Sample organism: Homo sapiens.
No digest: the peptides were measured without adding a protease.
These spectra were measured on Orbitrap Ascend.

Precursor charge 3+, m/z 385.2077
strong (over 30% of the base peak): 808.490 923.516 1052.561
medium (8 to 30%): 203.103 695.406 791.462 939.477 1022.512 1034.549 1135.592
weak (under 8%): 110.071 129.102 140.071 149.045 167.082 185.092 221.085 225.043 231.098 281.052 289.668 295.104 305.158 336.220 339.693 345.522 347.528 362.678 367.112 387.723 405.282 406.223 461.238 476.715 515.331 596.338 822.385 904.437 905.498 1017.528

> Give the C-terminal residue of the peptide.
Leucine or isoleucine (L/I)

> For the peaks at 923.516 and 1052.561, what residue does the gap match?
The residue matching the gap of 129.045 is glutamate (E), residue mass 129.043.

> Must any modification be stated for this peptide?
None to report.

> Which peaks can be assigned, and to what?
{"110.071": "imm H", "203.103": "a2", "231.098": "b2", "336.220": "y5 2+", "515.331": "y4", "791.462": "y6-NH3", "808.490": "y6", "923.516": "y7", "1022.512": "b8", "1034.549": "y8-H2O", "1052.561": "y8"}

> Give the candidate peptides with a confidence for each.
TEDHRQRVL (confidence 99%)

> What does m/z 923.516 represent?
The peak at m/z 923.516 is assigned to y7, which represents the last 7 residues (DHRQRVL), charge 1+.

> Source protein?
V-type proton ATPase 116 kDa subunit a 1 (ATP6V0A1, Q93050), residues 275 to 283.

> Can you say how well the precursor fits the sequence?
Theoretical m/z 385.2073; mass error +1.1 ppm.